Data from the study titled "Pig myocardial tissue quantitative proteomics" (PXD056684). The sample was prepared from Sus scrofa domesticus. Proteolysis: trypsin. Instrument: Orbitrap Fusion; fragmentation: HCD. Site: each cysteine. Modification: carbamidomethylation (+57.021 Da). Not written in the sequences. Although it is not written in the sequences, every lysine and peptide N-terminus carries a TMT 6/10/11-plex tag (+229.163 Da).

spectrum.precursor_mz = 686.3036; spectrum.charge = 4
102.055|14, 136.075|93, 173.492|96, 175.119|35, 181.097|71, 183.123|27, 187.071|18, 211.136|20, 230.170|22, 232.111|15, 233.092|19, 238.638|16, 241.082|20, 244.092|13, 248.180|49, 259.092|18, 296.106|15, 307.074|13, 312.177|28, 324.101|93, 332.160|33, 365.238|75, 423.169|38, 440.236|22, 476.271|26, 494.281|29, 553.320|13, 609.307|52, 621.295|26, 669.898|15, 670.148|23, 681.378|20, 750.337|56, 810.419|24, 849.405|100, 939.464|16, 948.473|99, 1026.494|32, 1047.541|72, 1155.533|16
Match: YTDQGGEEEEGYESEEQLQHR
Estimated confidence: 99%
Other contenders: none found
Mods: only the fixed ones; Precursor mass error: -1.4 ppm; Bonds covered: 11 of 20; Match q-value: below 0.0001; Observed mass: 2741.185 Da; Residues whose order the peaks leave open: Y1-T2, Q4-Y12
Ions assigned: Y immonium (136.075); a1 (365.238); b3 (609.307); y1 (175.119); y8 (1026.494); b2 (494.281); y2 (312.177); b2-H2O (476.271); y6 (810.419); whole tag (230.170); y3 (440.236); y5 (681.378); y9 (1155.533); y7 (939.464); E immonium (102.055); y4 (553.320); int. GGE (244.092)